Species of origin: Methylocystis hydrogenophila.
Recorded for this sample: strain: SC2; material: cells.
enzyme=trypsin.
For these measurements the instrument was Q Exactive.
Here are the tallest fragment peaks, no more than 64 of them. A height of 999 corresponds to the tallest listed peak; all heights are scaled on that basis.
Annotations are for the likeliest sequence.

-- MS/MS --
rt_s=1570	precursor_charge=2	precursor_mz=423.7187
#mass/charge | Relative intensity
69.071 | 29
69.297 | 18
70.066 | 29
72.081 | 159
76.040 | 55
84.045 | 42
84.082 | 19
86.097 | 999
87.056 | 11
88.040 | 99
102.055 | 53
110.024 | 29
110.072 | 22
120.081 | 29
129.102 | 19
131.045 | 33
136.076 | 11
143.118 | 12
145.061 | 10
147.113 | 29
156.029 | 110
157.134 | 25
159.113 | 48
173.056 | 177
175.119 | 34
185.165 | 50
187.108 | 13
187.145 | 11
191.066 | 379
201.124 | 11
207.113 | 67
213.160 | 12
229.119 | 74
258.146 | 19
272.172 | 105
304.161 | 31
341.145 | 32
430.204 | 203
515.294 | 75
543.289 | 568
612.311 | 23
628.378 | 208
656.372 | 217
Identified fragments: 76.040 (y1), 84.045 (immonium E-H2O), 86.097 (immonium L/I), 88.040 (immonium D), 102.055 (immonium E), 145.061 (int(SG)), 173.056 (y2-H2O), 191.066 (y2), 201.124 (int(ID-CO)), 229.119 (int(ID)), 430.204 (b4), 515.294 (a5), 543.289 (b5), 628.378 (a6), 656.372 (b6)
Sequence: RSGELIDG
P(correct): 0.95
Modified residues: none | Elemental formula: C34H59N11O14 | Backbone bonds with an ion: 4 of 7 | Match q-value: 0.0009 | Observed mass: 845.423 Da | Order not shown by the fragments: R1-E4